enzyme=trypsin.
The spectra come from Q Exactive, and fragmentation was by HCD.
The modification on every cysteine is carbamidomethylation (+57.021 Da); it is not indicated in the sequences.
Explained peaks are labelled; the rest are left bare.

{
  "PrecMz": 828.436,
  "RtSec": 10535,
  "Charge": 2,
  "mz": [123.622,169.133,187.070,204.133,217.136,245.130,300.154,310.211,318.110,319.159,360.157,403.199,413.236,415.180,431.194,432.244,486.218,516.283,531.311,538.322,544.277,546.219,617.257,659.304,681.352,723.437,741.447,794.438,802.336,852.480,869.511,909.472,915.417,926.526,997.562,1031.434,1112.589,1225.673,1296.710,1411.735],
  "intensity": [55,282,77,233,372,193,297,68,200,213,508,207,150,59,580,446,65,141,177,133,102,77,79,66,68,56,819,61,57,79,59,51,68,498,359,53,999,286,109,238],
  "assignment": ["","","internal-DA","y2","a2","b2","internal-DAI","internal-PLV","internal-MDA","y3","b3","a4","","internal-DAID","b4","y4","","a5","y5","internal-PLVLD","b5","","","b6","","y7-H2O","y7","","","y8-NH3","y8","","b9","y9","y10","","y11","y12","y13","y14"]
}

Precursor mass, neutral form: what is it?
Evaluating 2 × (m/z − 1.00728) gives 1654.857 Da.

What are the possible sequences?
LMDAIDAGQPLVLDGK 99%